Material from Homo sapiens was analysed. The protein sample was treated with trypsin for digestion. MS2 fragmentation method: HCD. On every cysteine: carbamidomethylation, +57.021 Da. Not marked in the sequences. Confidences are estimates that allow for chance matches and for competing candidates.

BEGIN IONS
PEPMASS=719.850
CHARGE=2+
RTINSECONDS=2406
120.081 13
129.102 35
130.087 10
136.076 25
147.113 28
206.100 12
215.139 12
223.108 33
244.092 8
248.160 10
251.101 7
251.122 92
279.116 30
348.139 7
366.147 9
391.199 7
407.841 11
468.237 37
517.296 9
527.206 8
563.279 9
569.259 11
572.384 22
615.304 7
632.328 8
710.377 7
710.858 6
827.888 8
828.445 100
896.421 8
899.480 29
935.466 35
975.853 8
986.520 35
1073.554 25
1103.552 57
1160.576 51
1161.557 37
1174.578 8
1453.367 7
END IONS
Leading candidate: MFSSSAPVDQEIK
Estimated confidence: near certain
PTMs: none
Molecular formula: C62H99N15O22S
Monoisotopic mass: 1437.6810 Da
Bonds covered: 8 of 12
Source protein: Coiled-coil domain-containing protein 18 (CCDC18, Q5T9S5)
Residues: 102-114
Species: Homo sapiens
Observed mass: 1437.685 Da
Explained peaks:
  120.08 Imm-F
  129.10 y1-H2O
  130.09 y1-NH3
  147.11 y1
  244.09 int DQ
  251.12 a2
  279.12 b2
  348.14 b3-H2O
  366.15 b3
  517.30 y4
  569.26 int PVDQE
  615.30 y5-NH3
  632.33 y5
  828.45 y7
  899.48 y8
  986.52 y9
  1073.55 y10
  1160.58 y11